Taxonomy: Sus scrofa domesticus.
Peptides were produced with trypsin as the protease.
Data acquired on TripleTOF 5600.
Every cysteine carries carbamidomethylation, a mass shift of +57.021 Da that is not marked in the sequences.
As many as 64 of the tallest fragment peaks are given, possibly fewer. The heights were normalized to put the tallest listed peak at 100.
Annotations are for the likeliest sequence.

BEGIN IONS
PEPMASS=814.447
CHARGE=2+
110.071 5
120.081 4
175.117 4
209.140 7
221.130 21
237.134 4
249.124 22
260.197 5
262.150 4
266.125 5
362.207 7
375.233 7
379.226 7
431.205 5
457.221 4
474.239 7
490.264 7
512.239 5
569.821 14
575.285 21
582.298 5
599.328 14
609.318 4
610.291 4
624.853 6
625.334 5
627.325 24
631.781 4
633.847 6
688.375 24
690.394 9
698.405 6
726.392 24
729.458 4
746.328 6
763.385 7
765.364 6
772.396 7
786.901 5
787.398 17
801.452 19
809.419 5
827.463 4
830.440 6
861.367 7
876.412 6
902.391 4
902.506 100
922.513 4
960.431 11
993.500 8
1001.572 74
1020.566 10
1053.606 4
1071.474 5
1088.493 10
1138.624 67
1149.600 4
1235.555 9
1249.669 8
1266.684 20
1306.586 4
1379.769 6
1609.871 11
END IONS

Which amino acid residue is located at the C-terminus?
Arginine, written R.

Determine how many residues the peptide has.
The peptide is 14 residues long.

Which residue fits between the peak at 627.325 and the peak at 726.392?
A gap of 99.067 fits valine (V), residue mass 99.068.

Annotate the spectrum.
175.117: y(1)
474.239: y(4)
575.285: y(5)
688.375: y(6)
801.452: y(7)
902.506: y(8)
1001.572: y(9)
1138.624: y(10)
569.821: y(10)^2
1266.684: y(11)
633.847: y(11)^2
1379.769: y(12)
690.394: y(12)^2
249.124: b(2)
362.207: b(3)
490.264: b(4)
627.325: b(5)
726.392: b(6)
1053.606: b(9)
457.221: y(4)-17
1249.669: y(11)-17
624.853: y(11)-18^2
625.334: y(11)-17^2
609.318: b(5)-18
610.291: b(5)-17
809.419: b(7)-18
922.513: b(8)-18
221.130: a(2)
599.328: a(5)
209.140: internal-HV-28
237.134: internal-HV
266.125: internal-QH
110.071: Imm-H
120.081: Imm-F

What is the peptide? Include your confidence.
TFLQHVTLITNQGR
Estimated probability: 0.99
Lower-ranked matches: n/a

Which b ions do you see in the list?
b2, b3, b4, b5, b6 and b9.